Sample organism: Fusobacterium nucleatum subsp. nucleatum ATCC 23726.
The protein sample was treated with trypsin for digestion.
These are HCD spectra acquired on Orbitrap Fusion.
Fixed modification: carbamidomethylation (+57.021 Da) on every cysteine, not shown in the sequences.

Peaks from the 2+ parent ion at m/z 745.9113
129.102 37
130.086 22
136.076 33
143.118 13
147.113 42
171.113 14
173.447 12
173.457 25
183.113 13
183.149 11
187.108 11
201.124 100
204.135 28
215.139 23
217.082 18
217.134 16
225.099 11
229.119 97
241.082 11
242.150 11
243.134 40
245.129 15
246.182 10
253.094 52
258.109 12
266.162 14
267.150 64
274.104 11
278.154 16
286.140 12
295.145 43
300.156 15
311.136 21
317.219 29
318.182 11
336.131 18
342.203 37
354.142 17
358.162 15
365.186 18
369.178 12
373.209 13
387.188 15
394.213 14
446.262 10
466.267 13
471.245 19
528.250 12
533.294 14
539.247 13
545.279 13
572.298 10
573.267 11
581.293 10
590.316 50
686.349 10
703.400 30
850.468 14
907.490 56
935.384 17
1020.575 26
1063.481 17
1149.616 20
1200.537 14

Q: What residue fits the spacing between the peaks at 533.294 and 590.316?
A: A difference of 57.022 is observed; it matches glycine (G), residue mass 57.021.

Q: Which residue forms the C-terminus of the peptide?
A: Lysine (K)

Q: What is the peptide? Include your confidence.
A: DLIELGFIGSEIGK [confident, 99%]

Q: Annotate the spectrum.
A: a2 at 201.124 | b2 at 229.119 | y9 at 907.490 | y6 at 590.316 | y1 at 147.113 | internal IE at 243.134 | b3 at 342.203 | y1-H2O at 129.102 | y7 at 703.400 | y3 at 317.219 | y2 at 204.135 | y10 at 1020.575 | internal IE-CO at 215.139 | y1-NH3 at 130.086 | y11 at 1149.616 | b4 at 471.245 | internal SE at 217.082 | internal IGSE at 387.188 | internal ELG at 300.156 | internal LG at 171.113 | y8 at 850.468 | y5 at 533.294 | internal LG-CO at 143.118 | y2-NH3 at 187.108 | internal LGF at 318.182 | internal GSE at 274.104 | y4 at 446.262
Likely co-fragmented peptide: FFVADTTDVIQEALDIHKYDEYSMK, charge 4, m/z 745.36; its peaks: y2 at 278.154 | b2 at 295.145 | y3 at 365.186 | b3 at 394.213 | y4 at 528.250 | y7 at 935.384 | y8 at 1063.481 | y9 at 1200.537